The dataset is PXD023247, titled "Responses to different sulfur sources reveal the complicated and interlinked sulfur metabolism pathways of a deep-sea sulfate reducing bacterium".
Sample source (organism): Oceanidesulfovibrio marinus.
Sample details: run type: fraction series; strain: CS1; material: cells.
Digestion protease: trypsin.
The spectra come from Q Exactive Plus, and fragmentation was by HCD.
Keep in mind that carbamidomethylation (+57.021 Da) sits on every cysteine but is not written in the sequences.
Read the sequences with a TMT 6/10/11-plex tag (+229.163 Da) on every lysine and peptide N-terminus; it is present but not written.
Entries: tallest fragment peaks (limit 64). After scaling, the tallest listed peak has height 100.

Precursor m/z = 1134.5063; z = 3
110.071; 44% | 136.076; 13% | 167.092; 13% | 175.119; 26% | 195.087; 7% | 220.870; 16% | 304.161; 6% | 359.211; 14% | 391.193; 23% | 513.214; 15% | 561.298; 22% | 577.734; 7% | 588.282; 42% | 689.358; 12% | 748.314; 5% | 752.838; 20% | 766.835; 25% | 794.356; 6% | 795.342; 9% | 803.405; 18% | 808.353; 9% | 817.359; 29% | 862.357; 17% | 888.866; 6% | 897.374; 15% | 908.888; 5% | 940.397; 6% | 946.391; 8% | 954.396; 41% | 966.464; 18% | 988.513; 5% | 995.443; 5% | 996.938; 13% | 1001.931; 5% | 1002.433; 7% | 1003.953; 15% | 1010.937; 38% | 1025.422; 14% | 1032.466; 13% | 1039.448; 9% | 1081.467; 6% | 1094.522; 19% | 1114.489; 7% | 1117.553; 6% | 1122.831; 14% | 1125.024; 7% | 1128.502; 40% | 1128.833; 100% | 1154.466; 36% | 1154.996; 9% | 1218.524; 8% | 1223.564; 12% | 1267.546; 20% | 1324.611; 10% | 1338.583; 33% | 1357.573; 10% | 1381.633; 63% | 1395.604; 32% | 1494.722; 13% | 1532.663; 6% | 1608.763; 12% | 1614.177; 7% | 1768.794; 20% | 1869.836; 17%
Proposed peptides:
1. ENDCNYELAGHTCNIGTEQYNQGLSER	99%
Modifications: only the fixed ones | Calculated mass: 3400.4887 Da | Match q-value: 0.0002 | Protein match: OmpA-like domain-containing protein (DQK91_12675, A0A6P1ZG84) | Species: Oceanidesulfovibrio marinus | Precursor neutral mass: 3400.497 Da | Order not fixed by the main ion series: N2-D3, G23-L24
Explained peaks: 1128.833 -> prec-17^3+ | 1381.633 -> y12 | 110.071 -> H immonium | 588.282 -> b3 | 954.396 -> b14^2+ | 1128.502 -> prec-18^3+ | 1010.937 -> b15^2+ | 1154.466 -> b7 | 1338.583 -> b9 | 1395.604 -> b10 | 817.359 -> b12^2+ | 175.119 -> y1 | 766.835 -> b11^2+ | 391.193 -> y3 | 561.298 -> y5 | 1768.794 -> y15 | 1267.546 -> b8 | 1094.522 -> y9 | 803.405 -> y7 | 966.464 -> y8 | 1869.836 -> y16 | 862.357 -> b5 | 897.374 -> b13^2+ | 1003.953 -> y17^2+ | 359.211 -> b1 | 1025.422 -> b6 | 1494.722 -> y13 | 136.076 -> Y immonium | 1032.466 -> y18^2+ | 167.092 -> int GH-28 | 1608.763 -> y14 | 1223.564 -> y10 | 689.358 -> y6 | 1324.611 -> y11 | 1039.448 -> b16^2+ | 808.353 -> b12-18^2+ | 1218.524 -> b19^2+ | 1002.433 -> b15-17^2+ | 195.087 -> int GH | 1532.663 -> b11 | 888.866 -> b13-17^2+ | 304.161 -> y2 | 1081.467 -> b17-17^2+ | 995.443 -> y17-17^2+ | 748.314 -> b4 | 1001.931 -> b15-18^2+